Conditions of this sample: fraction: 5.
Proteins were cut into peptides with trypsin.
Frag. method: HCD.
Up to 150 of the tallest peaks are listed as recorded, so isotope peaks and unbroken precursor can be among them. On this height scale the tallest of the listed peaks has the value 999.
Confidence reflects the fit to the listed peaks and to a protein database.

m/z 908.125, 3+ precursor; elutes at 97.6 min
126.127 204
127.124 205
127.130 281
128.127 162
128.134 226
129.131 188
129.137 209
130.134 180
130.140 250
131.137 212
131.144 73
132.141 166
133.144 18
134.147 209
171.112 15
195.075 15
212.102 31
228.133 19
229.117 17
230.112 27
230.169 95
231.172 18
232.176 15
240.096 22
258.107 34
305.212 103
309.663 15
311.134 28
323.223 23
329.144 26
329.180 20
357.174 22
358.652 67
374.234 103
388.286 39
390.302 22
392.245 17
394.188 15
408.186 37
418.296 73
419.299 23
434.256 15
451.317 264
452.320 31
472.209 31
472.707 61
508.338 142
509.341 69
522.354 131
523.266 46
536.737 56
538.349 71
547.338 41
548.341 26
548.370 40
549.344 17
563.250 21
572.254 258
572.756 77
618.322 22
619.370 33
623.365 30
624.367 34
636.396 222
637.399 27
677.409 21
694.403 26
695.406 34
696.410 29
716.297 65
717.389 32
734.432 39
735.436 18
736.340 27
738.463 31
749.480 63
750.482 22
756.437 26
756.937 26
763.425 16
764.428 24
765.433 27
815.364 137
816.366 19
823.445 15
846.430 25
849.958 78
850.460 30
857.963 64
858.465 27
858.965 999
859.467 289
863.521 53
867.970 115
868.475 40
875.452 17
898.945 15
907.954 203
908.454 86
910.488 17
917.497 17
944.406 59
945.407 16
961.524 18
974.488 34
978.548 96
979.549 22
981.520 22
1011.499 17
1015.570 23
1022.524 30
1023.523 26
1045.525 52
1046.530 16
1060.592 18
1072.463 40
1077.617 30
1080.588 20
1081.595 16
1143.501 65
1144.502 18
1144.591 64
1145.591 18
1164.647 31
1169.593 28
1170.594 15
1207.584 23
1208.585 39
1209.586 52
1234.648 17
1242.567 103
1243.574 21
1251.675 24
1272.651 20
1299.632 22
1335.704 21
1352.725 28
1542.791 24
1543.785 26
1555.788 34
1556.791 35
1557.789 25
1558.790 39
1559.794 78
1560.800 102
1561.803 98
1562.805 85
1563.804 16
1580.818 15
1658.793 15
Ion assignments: 127.130 -> reporter; 451.317 -> y1; 130.140 -> reporter; 128.134 -> reporter; 636.396 -> y3; 131.137 -> reporter; 129.137 -> reporter; 134.147 -> reporter; 127.124 -> reporter; 126.127 -> reporter; 129.131 -> reporter; 130.134 -> reporter; 132.141 -> reporter; 128.127 -> reporter; 815.364 -> b4; 522.354 -> y2; 1242.567 -> b8; 305.212 -> cleaved tag; 978.548 -> y6; 131.144 -> reporter; 716.297 -> b3; 1143.501 -> b7; 1144.591 -> b8-H3PO4; 749.480 -> y4; 944.406 -> b5; 863.521 -> y5; 1045.525 -> b7-H3PO4; 1072.463 -> b6; 974.488 -> b6-H3PO4; 619.370 -> y3-NH3; 717.389 -> b4-H3PO4; 1164.647 -> y8; 452.320 -> y1 13C; 472.209 -> b1; 1077.617 -> y7; 1352.725 -> y10; 311.134 -> internal EQA-H2O; 637.399 -> y3 13C; 329.144 -> internal EQA; 846.430 -> b5-H3PO4; 1251.675 -> y9; 618.322 -> b3-H3PO4; 979.549 -> y6 13C; 357.174 -> internal VEQ; 750.482 -> y4 13C; 1243.574 -> b8 13C; 1335.704 -> y10-NH3; 1272.651 -> b9-H3PO4; 329.180 -> internal VQT; 816.366 -> b4 13C; 133.144 -> reporter; 1144.502 -> b7 13C; 1145.591 -> b8-H3PO4 13C; 1060.592 -> y7-NH3; 961.524 -> y6-NH3; 1234.648 -> y9-NH3; 945.407 -> b5 13C; 1046.530 -> b7-H3PO4 13C
Proposed peptide: (tmtpro)-S(ph)PM(ox)VEQAVQTSSVDNLNAK(tmtpro) [secure]
Mods: a TMTpro tag on the N-terminus, phosphorylation on S1, oxidation on M3 and a TMTpro tag on K19; Elemental formula: C99[13C]14H191N26[15N]4O42PS; Calculated monoisotopic mass: 2721.3542 Da; Explained intensity: 49%; Backbone bonds with an ion: 17 of 18; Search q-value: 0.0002; Measured neutral mass: 2721.353 Da; Order not fixed by the main ion series: P2-M3